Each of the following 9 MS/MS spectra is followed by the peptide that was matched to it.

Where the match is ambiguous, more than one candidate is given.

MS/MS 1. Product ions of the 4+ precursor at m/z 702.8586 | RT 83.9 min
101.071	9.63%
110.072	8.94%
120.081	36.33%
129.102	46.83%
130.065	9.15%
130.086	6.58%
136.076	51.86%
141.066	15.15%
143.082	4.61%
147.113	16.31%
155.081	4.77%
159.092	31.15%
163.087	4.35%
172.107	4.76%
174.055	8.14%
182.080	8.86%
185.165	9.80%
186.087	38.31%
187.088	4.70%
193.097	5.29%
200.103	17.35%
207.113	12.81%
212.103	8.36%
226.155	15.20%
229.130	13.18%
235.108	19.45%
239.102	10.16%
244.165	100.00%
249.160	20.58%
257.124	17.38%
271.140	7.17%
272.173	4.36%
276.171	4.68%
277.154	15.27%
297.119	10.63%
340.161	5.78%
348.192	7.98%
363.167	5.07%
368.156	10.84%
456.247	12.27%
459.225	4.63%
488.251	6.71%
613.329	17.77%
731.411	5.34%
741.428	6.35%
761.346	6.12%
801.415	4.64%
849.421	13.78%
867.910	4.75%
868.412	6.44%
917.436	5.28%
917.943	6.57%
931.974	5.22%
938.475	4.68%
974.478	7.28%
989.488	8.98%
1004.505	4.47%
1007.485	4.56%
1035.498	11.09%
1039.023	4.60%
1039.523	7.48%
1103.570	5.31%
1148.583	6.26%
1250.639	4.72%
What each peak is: 147.113 (y1 +K), 244.165 (y2 +P), 456.247 (y4 +PD), 731.411 (y6 +FK), 1004.505 (y9 +TGD), 1103.570 (y10 +V), 1250.639 (y11 +F), 931.974 (y17^2), 989.488 (y18^2 +D), 1039.023 (y19^2 +V), 186.087 (b3 +GGA), 257.124 (b4 +A), 129.102 (y1-18), 130.086 (y1-17), 226.155 (y2-18), 368.156 (b5-17), 229.130 (a4), 143.082 (int AA), 172.107 (int AQ-28), 200.103 (int AQ), 207.113 (int AY-28), 235.108 (int AY), 249.160 (int YL-28), 271.140 (int AAQ), 276.171 (int FK), 277.154 (int YL), 348.192 (int AYL), 363.167 (int QAY), 488.251 (int DFKP), 101.071 (Q immonium), 110.072 (H immonium), 120.081 (F immonium), 136.076 (Y immonium), 1039.523 (y19^2 isotope)
Likeliest peptide: GGAAQAYLVDFGLASHFVTGDFKPDPK, 90%
Elemental formula: C130H190N32O38
Matched intensity: 69%
Protein's organism: Drosophila melanogaster
Measured neutral mass: 2807.405 Da

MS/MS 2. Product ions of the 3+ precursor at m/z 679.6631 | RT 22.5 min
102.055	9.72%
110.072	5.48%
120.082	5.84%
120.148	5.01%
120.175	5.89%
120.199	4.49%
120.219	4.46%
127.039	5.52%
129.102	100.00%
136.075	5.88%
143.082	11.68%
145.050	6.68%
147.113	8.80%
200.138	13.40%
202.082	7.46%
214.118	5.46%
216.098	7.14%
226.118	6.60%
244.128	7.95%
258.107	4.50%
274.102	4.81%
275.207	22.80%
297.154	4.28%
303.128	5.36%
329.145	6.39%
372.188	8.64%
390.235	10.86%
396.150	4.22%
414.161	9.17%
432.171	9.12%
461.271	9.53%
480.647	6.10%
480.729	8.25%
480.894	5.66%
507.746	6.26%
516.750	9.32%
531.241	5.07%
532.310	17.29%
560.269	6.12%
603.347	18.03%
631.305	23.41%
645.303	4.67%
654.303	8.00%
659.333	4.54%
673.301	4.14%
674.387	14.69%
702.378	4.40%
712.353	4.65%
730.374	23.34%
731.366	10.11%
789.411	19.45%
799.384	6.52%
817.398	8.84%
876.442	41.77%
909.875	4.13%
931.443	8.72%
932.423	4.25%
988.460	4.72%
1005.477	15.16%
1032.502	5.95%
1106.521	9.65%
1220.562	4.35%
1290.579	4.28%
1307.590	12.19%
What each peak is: 147.113 (y1 +K), 275.207 (y2 +K), 390.235 (y3 +D), 461.271 (y4 +A), 532.310 (y5 +A), 603.347 (y6 +A), 674.387 (y7 +A), 789.411 (y8 +D), 876.442 (y9 +S), 1005.477 (y10 +E), 1106.521 (y11 +T), 1220.562 (y12 +N), 1307.590 (y13 +S), 654.303 (y13^2), 200.138 (b2 +AK), 372.188 (b4 +GD), 560.269 (b6 +ST), 631.305 (b7 +A), 730.374 (b8 +V), 817.398 (b9 +S), 931.443 (b10 +N), 1032.502 (b11 +T), 516.750 (b11^2), 129.102 (y1-18), 988.460 (y10-17), 1290.579 (y13-17), 645.303 (y13-18^2), 712.353 (b8-18), 799.384 (b9-18), 507.746 (b11-18^2), 673.301 (b14-18^2), 702.378 (a8), 143.082 (int AA), 202.082 (int SN), 214.118 (int AAA), 216.098 (int NT), 244.128 (int DK), 258.107 (int DAA), 274.102 (int SDA), 303.128 (int SNT), 329.145 (int DAAA), 432.171 (int SNTE), 102.055 (E immonium)
Likeliest peptide: AKGDSTAVSNTESDAAAADKK, 99%
Elemental formula: C81H137N25O36
Matched intensity: 82%
Protein's organism: Drosophila melanogaster
Measured neutral mass: 2035.967 Da

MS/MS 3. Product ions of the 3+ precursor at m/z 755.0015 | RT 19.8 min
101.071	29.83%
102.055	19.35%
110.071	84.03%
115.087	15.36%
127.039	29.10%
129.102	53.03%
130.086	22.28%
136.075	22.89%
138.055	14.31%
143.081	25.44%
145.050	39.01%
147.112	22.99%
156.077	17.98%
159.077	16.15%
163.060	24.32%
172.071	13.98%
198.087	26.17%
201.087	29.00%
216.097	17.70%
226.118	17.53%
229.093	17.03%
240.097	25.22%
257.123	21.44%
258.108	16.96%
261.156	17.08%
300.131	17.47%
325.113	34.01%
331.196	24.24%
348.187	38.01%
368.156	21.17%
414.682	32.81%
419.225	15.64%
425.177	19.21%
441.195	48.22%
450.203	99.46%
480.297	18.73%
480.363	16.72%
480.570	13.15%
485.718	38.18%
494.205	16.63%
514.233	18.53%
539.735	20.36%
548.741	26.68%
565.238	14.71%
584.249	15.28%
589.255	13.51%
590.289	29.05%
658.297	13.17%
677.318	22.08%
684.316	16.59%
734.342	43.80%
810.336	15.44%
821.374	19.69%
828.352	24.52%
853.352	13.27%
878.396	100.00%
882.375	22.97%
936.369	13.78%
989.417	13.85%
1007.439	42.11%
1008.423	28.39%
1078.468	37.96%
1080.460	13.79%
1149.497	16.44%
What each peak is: 147.112 (y1 +K), 261.156 (y2 +N), 348.187 (y3 +S), 419.225 (y4 +A), 590.289 (y6 +GN), 677.318 (y7 +S), 734.342 (y8 +G), 821.374 (y9 +S), 878.396 (y10 +G), 1007.439 (y11 +E), 1078.468 (y12 +A), 539.735 (y12^2), 257.123 (b2 +QQ), 828.352 (b9), 129.102 (y1-18), 130.086 (y1-17), 989.417 (y11-18), 240.097 (b2-17), 368.156 (b3-17), 425.177 (b4-17), 882.375 (b10-17), 101.071 (a1), 198.087 (int GSA-18), 216.097 (int GSA), 229.093 (int GGN), 258.108 (int AEG), 300.131 (int AGGN), 102.055 (E immonium)
Likeliest peptide: QQQGSAGGNAAGSAAEGSGSGNASNK, 99%
Elemental formula: C85H139N33O40
Matched intensity: 46%
Protein's organism: Drosophila melanogaster
Measured neutral mass: 2261.983 Da

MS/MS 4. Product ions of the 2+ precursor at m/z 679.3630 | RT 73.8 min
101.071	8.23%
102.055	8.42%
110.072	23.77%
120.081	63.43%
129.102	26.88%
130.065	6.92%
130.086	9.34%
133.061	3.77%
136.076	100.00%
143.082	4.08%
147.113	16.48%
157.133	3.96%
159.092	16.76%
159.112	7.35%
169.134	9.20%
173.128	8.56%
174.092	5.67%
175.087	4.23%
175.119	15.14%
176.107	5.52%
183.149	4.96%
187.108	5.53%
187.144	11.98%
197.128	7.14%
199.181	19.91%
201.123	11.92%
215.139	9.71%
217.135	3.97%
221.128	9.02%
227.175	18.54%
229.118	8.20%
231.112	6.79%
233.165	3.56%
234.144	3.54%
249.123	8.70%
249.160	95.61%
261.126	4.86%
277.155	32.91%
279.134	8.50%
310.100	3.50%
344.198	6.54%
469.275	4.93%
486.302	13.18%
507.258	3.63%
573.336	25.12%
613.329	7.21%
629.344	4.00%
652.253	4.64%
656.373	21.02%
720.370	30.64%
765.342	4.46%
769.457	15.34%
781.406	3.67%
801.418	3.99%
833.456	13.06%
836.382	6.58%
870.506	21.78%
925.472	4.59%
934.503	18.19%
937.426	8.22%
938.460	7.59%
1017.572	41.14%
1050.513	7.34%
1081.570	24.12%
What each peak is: 175.119 (y1 +R), 486.302 (y4 +PLT), 573.336 (y5 +S), 720.370 (y6 +M[+15.9949]), 833.456 (y7 +I), 934.503 (y8 +T), 1081.570 (y9 +F), 277.155 (b2 +YI), 469.275 (y4-17), 656.373 (y6-64), 769.457 (y7-64), 870.506 (y8-64), 1017.572 (y9-64), 507.258 (b4-18), 249.160 (a2), 187.144 (int TI-28), 197.128 (int TI-18), 215.139 (int TI), 221.128 (int FT-28), 231.112 (int FT-18), 249.123 (int FT), 261.126 (int IM[+15.9949]), 120.081 (F immonium), 136.076 (Y immonium)
Likeliest peptide: YIFTIM[+15.9949]SPLTR, 99%
Elemental formula: C63H100N14O17S
Matched intensity: 64%
Protein's organism: Drosophila melanogaster
Measured neutral mass: 1356.711 Da

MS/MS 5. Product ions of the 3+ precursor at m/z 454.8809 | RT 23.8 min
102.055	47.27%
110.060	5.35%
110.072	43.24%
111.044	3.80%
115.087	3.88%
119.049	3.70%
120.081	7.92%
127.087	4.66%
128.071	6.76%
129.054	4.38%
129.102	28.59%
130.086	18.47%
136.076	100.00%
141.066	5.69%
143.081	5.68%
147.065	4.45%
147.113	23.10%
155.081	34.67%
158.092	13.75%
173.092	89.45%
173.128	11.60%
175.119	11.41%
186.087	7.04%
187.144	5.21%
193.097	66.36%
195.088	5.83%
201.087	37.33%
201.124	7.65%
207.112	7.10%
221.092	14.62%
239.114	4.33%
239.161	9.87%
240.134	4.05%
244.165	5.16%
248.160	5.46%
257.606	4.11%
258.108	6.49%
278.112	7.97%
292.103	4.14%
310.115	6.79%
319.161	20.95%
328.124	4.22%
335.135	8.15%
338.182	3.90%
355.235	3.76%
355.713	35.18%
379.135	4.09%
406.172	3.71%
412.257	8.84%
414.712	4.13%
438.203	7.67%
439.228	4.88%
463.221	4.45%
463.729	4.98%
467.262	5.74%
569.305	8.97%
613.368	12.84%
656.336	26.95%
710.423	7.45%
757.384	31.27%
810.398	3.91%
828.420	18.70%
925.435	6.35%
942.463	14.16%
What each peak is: 147.113 (y1 +K), 319.161 (y3 +GD), 569.305 (y5 +IH), 656.336 (y6 +S), 757.384 (y7 +T), 828.420 (y8 +A), 414.712 (y8^2), 942.463 (y9 +N), 201.087 (b2 +AE), 258.108 (b3 +G), 129.102 (y1-18), 130.086 (y1-17), 925.435 (y9-17), 463.221 (y9-17^2), 173.092 (a2), 158.092 (int NA-28), 173.128 (int SI-28), 186.087 (int NA), 193.097 (int GY-28), 195.088 (int HG), 201.124 (int SI), 221.092 (int GY), 278.112 (int YN), 310.115 (int HGD), 335.135 (int GYN), 338.182 (int SIH), 406.172 (int GYNA), 439.228 (int TSIH), 102.055 (E immonium), 110.072 (H immonium), 136.076 (Y immonium)
Likeliest peptide: AEGYNATSIHGDK, 99%
Elemental formula: C57H87N17O22
Matched intensity: 73%
Protein's organism: Drosophila melanogaster
Measured neutral mass: 1361.621 Da

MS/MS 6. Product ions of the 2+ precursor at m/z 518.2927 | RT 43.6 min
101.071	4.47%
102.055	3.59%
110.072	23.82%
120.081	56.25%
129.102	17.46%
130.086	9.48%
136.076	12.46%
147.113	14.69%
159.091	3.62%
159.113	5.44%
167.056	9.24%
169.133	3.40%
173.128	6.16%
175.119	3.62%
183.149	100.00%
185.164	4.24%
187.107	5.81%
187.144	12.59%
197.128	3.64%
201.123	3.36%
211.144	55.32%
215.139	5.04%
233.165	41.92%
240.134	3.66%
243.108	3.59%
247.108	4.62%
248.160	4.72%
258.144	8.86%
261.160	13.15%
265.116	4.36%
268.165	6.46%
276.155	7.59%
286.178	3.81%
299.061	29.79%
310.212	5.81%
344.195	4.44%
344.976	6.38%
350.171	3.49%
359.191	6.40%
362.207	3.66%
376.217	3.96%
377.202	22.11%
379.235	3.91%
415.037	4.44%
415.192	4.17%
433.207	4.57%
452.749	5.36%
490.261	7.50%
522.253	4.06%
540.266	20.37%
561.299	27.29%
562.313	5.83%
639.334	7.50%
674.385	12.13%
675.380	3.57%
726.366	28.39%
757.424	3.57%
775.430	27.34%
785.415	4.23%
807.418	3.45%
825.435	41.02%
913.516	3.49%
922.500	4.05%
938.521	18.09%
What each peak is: 147.113 (y1 +K), 248.160 (y2 +T), 376.217 (y3 +Q), 490.261 (y4 +N), 561.299 (y5 +A), 674.385 (y6 +I), 775.430 (y7 +T), 922.500 (y8 +F), 261.160 (b2 +LF), 362.207 (b3 +T), 129.102 (y1-18), 130.086 (y1-17), 359.191 (y3-17), 757.424 (y7-18), 452.749 (y8-18^2), 344.195 (b3-18), 233.165 (a2), 268.165 (int TIA-18), 286.178 (int TIA), 415.192 (int ANQT), 101.071 (Q immonium), 120.081 (F immonium)
Likeliest peptide: LFTIANQTK, 90%
Elemental formula: C47H78N12O14
Matched intensity: 35%
Measured neutral mass: 1034.571 Da
Looks chimeric with: PLVSVYTEK [z=2] - 211.144 (b2), 276.155 (y2), 310.212 (b3), 377.202 (y3), 540.266 (y4), 639.334 (y5), 726.366 (y6), 825.435 (y7), 938.521 (y8)

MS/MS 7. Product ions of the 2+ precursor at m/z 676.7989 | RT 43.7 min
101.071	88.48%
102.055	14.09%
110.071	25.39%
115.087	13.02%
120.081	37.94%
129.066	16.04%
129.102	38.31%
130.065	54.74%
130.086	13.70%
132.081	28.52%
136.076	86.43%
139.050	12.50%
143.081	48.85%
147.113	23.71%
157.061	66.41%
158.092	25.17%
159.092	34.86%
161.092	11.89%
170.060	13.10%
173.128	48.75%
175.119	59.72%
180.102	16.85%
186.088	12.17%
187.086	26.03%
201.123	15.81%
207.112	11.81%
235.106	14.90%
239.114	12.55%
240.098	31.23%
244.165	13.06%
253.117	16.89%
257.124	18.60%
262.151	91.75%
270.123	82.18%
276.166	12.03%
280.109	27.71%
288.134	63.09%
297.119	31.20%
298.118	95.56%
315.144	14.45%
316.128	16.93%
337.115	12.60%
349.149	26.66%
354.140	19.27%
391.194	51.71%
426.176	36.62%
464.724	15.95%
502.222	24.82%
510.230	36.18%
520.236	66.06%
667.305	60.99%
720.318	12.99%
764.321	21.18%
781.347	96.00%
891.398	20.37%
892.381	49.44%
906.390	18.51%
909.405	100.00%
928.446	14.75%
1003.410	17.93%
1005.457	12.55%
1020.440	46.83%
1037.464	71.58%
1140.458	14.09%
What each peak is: 175.119 (y1 +R), 262.151 (y2 +S), 391.194 (y3 +E), 520.236 (y4 +E), 667.305 (y5 +F), 781.347 (y6 +N), 909.405 (y7 +Q), 1037.464 (y8 +Q), 316.128 (b2 +EW), 158.092 (y1-17), 502.222 (y4-18), 764.321 (y6-17), 891.398 (y7-18), 892.381 (y7-17), 1020.440 (y8-17), 510.230 (y8-18^2), 298.118 (b2-18), 426.176 (b3-18), 102.055 (a1), 288.134 (a2), 257.124 (int QQ), 315.144 (int WQ), 101.071 (Q immonium), 120.081 (F immonium), 159.092 (W immonium)
Likeliest peptide: EWQQNFEESR, 99%
Elemental formula: C58H81N17O21
Matched intensity: 56%
Protein's organism: Drosophila melanogaster
Measured neutral mass: 1351.583 Da

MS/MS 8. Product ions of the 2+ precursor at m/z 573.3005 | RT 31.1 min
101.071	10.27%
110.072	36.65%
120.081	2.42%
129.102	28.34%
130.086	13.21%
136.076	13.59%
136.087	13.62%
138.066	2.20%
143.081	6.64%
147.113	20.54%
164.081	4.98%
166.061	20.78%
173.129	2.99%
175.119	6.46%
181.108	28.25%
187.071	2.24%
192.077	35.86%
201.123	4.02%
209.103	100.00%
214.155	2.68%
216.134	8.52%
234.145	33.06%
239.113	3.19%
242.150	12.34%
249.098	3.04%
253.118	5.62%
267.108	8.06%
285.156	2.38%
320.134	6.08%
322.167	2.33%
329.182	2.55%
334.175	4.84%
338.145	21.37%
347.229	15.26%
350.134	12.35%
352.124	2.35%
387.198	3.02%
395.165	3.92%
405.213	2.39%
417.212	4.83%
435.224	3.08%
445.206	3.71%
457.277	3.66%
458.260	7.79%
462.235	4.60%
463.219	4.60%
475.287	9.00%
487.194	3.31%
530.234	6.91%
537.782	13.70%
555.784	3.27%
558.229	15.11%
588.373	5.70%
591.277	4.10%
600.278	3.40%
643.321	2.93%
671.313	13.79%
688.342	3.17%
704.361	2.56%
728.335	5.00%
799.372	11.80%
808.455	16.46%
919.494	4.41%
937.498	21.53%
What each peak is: 147.113 (y1 +K), 234.145 (y2 +S), 347.229 (y3 +L), 475.287 (y4 +Q), 588.373 (y5 +I), 808.455 (y7 +GY), 937.498 (y8 +E), 537.782 (y9^2 +H), 209.103 (b2 +AH), 338.145 (b3 +E), 395.165 (b4 +G), 558.229 (b5 +Y), 671.313 (b6 +I), 799.372 (b7 +Q), 129.102 (y1-18), 130.086 (y1-17), 216.134 (y2-18), 457.277 (y4-18), 458.260 (y4-17), 919.494 (y8-18), 320.134 (b3-18), 181.108 (a2), 530.234 (a5), 643.321 (a6), 173.129 (int LS-28), 187.071 (int EG), 201.123 (int LS), 214.155 (int IQ-28), 239.113 (int HE-28), 242.150 (int IQ), 249.098 (int HE-18), 267.108 (int HE), 329.182 (int QLS), 334.175 (int GYI), 350.134 (int EGY), 405.213 (int YIQ), 462.235 (int GYIQ), 463.219 (int EGYI), 487.194 (int HEGY), 101.071 (Q immonium), 110.072 (H immonium), 136.076 (Y immonium)
Likeliest peptide: AHEGYIQLSK, 99%
Elemental formula: C51H80N14O16
Matched intensity: 79%
Measured neutral mass: 1144.586 Da

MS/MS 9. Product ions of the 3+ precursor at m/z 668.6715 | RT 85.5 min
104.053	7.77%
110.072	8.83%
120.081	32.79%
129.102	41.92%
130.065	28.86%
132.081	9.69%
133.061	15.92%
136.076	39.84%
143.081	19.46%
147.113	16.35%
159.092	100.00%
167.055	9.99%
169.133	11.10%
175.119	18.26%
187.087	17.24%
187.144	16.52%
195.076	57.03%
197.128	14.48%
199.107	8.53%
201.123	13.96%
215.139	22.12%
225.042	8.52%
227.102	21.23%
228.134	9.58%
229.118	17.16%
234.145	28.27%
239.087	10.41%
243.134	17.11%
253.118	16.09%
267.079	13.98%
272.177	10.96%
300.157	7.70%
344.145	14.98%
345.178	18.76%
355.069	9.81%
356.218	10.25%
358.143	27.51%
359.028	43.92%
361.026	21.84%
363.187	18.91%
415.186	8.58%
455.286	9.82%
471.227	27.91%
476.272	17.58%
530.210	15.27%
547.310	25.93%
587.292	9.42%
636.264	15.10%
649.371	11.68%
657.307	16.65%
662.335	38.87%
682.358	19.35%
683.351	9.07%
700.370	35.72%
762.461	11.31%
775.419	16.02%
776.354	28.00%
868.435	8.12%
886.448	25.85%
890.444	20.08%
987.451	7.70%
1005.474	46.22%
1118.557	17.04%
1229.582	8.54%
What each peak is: 147.113 (y1 +K), 234.145 (y2 +S), 363.187 (y3 +E), 476.272 (y4 +L), 547.310 (y5 +A), 662.335 (y6 +D), 775.419 (y7 +L), 890.444 (y8 +D), 1005.474 (y9 +D), 1118.557 (y10 +L), 700.370 (b6), 886.448 (b7 +W), 1229.582 (b10 +LDD), 129.102 (y1-18), 345.178 (y3-18), 682.358 (b6-18), 868.435 (b7-18), 300.157 (int LDA), 344.145 (int LDD), 358.143 (int PEM), 471.227 (int PEML), 657.307 (int PEMLW), 104.053 (M immonium), 159.092 (W immonium)
Likeliest peptide: KTPEMLWLDDLDALESK, 99%
Elemental formula: C89H142N20O30S
Matched intensity: 47%
Protein's organism: Drosophila melanogaster
Measured neutral mass: 2002.993 Da

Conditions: Organism of origin: Drosophila melanogaster. The digestion used trypsin. Fragmentation by HCD; spectra measured on Q Exactive.